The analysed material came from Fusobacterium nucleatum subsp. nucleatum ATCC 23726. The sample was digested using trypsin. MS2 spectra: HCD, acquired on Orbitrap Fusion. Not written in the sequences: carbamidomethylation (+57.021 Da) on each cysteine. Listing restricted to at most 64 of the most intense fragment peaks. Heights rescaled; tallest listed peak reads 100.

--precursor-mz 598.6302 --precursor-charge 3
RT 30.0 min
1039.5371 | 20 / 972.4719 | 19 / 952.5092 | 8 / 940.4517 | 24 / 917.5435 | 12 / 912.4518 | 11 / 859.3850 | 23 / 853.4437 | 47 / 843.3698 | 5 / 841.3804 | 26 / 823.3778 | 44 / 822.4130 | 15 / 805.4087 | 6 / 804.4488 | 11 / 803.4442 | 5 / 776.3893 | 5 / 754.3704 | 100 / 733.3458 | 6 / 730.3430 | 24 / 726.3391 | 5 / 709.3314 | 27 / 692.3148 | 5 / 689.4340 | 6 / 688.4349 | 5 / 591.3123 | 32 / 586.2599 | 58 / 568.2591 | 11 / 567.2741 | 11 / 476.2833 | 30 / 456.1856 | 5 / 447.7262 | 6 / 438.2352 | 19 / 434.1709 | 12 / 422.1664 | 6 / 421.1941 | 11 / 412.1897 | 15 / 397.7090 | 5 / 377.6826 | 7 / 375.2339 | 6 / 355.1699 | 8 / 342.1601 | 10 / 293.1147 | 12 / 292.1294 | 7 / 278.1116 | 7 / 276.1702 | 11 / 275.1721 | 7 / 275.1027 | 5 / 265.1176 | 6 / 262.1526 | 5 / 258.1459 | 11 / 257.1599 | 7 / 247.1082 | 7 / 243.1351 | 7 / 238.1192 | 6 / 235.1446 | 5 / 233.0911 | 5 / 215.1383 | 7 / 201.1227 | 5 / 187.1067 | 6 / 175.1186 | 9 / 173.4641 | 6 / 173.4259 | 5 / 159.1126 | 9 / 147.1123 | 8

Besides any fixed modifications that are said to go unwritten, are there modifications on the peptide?
Negative.

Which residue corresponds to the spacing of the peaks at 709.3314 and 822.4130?
A gap of 113.0816 fits leucine or isoleucine (L/I), residue mass 113.0841.

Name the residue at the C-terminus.
Lysine, symbol K.

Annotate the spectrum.
147.1123 -> y1 | 257.1599 -> y2-H2O | 258.1459 -> y2-NH3 | 275.1721 -> y2 | 276.1702 -> b2 | 355.1699 -> b6²⁺ | 421.1941 -> y6-H2O²⁺ | 434.1709 -> int(FGND) | 438.2352 -> y3 | 567.2741 -> y4 | 709.3314 -> b6 | 730.3430 -> y5 | 822.4130 -> b7 | 841.3804 -> y6-H2O | 859.3850 -> y6 | 972.4719 -> y7

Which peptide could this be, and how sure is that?
FKFGNDILEYEYQK, secure
Apparently also in the isolation window: GREGADPASVVYDTLSR/3 at m/z 598.30, with 175.1186 -> y1 | 262.1526 -> y2 | 375.2339 -> y3 | 476.2833 -> y4 | 586.2599 -> b6 | 591.3123 -> y5 | 754.3704 -> y6 | 853.4437 -> y7 | 940.4517 -> b10 | 952.5092 -> y8 | 1039.5371 -> y9